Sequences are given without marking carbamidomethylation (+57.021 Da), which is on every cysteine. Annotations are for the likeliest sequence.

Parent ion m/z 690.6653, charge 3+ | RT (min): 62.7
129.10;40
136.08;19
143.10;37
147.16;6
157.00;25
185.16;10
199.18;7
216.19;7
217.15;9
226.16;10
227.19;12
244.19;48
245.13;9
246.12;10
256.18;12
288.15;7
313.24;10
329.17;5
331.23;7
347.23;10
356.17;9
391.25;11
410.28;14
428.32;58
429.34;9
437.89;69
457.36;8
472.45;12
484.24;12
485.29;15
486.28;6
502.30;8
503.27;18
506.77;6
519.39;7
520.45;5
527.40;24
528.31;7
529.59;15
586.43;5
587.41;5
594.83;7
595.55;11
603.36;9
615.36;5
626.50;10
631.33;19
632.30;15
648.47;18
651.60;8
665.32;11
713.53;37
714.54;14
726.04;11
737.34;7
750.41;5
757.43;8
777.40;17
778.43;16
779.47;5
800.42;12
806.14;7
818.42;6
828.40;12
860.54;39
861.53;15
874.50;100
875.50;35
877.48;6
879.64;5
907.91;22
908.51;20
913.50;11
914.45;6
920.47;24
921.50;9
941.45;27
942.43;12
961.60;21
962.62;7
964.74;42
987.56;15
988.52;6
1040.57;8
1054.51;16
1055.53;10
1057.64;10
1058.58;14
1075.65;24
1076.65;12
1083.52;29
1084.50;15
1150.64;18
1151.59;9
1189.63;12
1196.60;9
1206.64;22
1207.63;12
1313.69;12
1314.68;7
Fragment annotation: [(136.08, "imm(Y)"), (143.10, "b(1)"), (147.16, "y(1)"), (227.19, "y(2)-NH3"), (244.19, "y(2)"), (256.18, "b(2)"), (313.24, "b(3)"), (391.25, "y(3)"), (437.89, "y(7)++"), (502.30, "y(4)-NH3"), (519.39, "y(4)"), (631.33, "y(5)-NH3"), (648.47, "y(5)"), (726.04, "y(11)++"), (757.43, "b(6)"), (777.40, "y(6)"), (806.14, "y(12)++"), (874.50, "y(7)"), (875.50, "y(7) 13C"), (879.64, "y(13)++"), (907.91, "y(14)++"), (920.47, "b(7)"), (921.50, "b(7) 13C"), (964.74, "y(15)++"), (987.56, "y(8)"), (988.52, "y(8) 13C"), (1083.52, "b(8)"), (1084.50, "b(8) 13C"), (1150.64, "y(9)"), (1151.59, "y(9) 13C"), (1196.60, "b(9)"), (1313.69, "y(10)"), (1314.68, "y(10) 13C")]
Putative IDs:
1) [+43.0058]-VLGFCHYYLPEEQFPK: probable
Modifications: carbamylation on the N-terminus
Protein: Sodium/potassium-transporting ATPase subunit alpha-3 (Atp1a3, Q6PIC6)
Neutral mass: 2068.974 Da
Order not shown by the fragments: none

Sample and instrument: Organism(s): Mus musculus. The enzyme used for digestion was trypsin. How were the spectra acquired? On Orbitrap Fusion ETD, using HCD. MS2 resolution: low (0.5 m/z tolerance).